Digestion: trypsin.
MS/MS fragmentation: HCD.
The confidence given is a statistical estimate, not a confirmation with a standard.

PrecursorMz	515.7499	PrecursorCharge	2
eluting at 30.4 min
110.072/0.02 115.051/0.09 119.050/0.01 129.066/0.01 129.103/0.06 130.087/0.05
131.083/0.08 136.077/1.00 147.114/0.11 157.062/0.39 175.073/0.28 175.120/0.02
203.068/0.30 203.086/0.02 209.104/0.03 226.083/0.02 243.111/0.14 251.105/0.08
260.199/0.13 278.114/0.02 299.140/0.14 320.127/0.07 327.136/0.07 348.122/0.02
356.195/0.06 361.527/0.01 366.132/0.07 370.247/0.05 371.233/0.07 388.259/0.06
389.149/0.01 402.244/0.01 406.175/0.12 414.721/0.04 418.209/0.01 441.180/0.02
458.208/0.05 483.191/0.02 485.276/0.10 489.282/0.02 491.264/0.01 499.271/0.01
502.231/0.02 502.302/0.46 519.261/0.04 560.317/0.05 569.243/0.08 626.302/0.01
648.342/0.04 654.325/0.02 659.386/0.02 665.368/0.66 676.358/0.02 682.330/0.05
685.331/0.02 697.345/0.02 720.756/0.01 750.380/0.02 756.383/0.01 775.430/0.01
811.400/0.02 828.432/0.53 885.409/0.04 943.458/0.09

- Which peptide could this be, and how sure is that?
  SDYYNQLK - 99%

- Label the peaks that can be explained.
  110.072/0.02[n/a] 115.051/0.09[n/a] 119.050/0.01[n/a] 129.066/0.01[n/a] 129.103/0.06[y1-H2O] 130.087/0.05[y1-NH3]
131.083/0.08[n/a] 136.077/1.00[Y immonium] 147.114/0.11[y1] 157.062/0.39[n/a] 175.073/0.28[a2] 175.120/0.02[n/a]
203.068/0.30[b2] 203.086/0.02[n/a] 209.104/0.03[n/a] 226.083/0.02[n/a] 243.111/0.14[internal-NQ] 251.105/0.08[n/a]
260.199/0.13[y2] 278.114/0.02[internal-YN] 299.140/0.14[internal-YY-CO] 320.127/0.07[n/a] 327.136/0.07[internal-YY] 348.122/0.02[b3-H2O]
356.195/0.06[internal-NQL] 361.527/0.01[n/a] 366.132/0.07[b3] 370.247/0.05[y3-H2O] 371.233/0.07[y3-NH3] 388.259/0.06[y3]
389.149/0.01[n/a] 402.244/0.01[n/a] 406.175/0.12[internal-YNQ] 414.721/0.04[y6++] 418.209/0.01[n/a] 441.180/0.02[internal-YYN]
458.208/0.05[n/a] 483.191/0.02[n/a] 485.276/0.10[y4-NH3] 489.282/0.02[n/a] 491.264/0.01[n/a] 499.271/0.01[n/a]
502.231/0.02[n/a] 502.302/0.46[y4] 519.261/0.04[internal-YNQL] 560.317/0.05[n/a] 569.243/0.08[internal-YYNQ] 626.302/0.01[n/a]
648.342/0.04[y5-NH3] 654.325/0.02[n/a] 659.386/0.02[n/a] 665.368/0.66[y5] 676.358/0.02[n/a] 682.330/0.05[n/a]
685.331/0.02[n/a] 697.345/0.02[n/a] 720.756/0.01[n/a] 750.380/0.02[n/a] 756.383/0.01[n/a] 775.430/0.01[n/a]
811.400/0.02[y6-NH3] 828.432/0.53[y6] 885.409/0.04[n/a] 943.458/0.09[y7]

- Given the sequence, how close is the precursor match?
  Taking 515.7456 as the calculated m/z, the error equals +8.3 ppm.

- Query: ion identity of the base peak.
  The m/z 136.077 peak is Y immonium, meaning the immonium ion of tyrosine.

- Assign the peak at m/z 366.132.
  m/z 366.132 is identified as b3, representing the first 3 residues (SDY), charge 1+.

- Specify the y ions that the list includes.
  y1, y2, y3, y4, y5, y6 and y7.